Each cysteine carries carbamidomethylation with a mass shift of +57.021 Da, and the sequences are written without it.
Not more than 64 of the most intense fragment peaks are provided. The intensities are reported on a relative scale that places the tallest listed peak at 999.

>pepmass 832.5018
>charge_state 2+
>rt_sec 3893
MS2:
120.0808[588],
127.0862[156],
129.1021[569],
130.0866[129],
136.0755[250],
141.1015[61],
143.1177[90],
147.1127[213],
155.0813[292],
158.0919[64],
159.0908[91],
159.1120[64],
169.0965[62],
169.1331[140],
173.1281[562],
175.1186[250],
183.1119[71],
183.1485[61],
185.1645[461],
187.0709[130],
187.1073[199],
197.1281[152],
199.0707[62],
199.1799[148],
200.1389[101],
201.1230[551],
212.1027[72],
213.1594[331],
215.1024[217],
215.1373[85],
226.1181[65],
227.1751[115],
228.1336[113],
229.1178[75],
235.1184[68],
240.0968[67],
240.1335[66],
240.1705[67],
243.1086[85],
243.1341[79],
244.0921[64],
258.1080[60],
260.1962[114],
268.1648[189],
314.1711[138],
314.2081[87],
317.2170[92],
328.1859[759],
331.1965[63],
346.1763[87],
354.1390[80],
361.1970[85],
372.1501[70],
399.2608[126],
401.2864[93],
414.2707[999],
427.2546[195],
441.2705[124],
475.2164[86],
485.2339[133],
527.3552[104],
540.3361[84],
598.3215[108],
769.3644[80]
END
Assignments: 147.1127 y1; 260.1962 y2; 317.2170 y3; 414.2707 y4; 527.3552 y5; 213.1594 b2; 328.1859 b3; 427.2546 b4; 540.3361 b5; 129.1021 y1-H2O; 130.0866 y1-NH3; 185.1645 a2; 399.2608 a4; 268.1648 int(IPG); 314.1711 int(VDV); 354.1390 int(EQN-H2O); 372.1501 int(EQN); 441.2705 int(DVLI); 485.2339 int(IEQN)
What it could be:
1) IVDVLIEQNIIPGIK, almost certain, 99%
PTMs: none | Error: -1.8 ppm | Backbone bonds with an ion: 9 of 14 | Order not shown by the fragments: I1-V2, I6-I10

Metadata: Digest: trypsin. The data were collected using HCD fragmentation.